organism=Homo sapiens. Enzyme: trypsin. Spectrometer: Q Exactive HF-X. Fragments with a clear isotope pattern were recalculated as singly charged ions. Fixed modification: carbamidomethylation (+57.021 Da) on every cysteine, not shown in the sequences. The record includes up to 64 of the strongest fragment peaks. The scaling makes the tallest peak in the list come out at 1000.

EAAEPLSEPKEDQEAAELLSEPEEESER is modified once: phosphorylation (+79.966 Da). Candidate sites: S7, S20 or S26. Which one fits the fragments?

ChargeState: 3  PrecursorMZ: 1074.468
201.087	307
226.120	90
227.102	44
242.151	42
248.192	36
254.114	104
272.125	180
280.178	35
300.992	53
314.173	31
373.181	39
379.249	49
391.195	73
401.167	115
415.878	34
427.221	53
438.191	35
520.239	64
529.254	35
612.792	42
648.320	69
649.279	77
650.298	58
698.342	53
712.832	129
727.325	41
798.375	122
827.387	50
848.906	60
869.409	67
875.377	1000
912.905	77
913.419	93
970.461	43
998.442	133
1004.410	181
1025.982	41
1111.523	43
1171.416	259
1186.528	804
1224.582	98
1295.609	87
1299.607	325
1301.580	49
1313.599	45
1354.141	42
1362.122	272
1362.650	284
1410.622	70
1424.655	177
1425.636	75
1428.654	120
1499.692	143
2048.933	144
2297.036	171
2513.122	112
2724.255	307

y5 at 649.279, y7 at 875.377 and y8 at 1004.410: consistent with S20, not with S26. There is a fit between b13++ at 712.832, y9 at 1171.416 and b13 at 1424.655 and S20, and none between b13++ at 712.832, y9 at 1171.416 and b13 at 1424.655 and S7. The site is S20, that is, EAAEPLSEPKEDQEAAELLS[Phospho]EPEEESER.

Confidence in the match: almost certain, 99%
Fragment annotation: 201.087 b2 | 227.102 internal EP | 254.114 b3-H2O | 272.125 b3 | 314.173 internal AEL | 373.181 y3-H2O | 391.195 y3 | 401.167 b4 | 427.221 internal EPLS | 438.191 y7++ | 520.239 y4 | 649.279 y5 | 698.342 b7 | 712.832 b13++ | 727.325 internal PKEDQE | 827.387 b8 | 875.377 y7 | 912.905 b17++ | 1004.410 y8 | 1171.416 y9 | 1186.528 y10-H3PO4 | 1299.607 y11-H3PO4 | 1313.599 y23-H3PO4++ | 1362.122 y24-H3PO4++ | 1410.622 b26-H3PO4++ | 1424.655 b13 | 1428.654 y12-H3PO4 | 1499.692 y13-H3PO4 | 2297.036 y20-H3PO4 | 2513.122 y22-H3PO4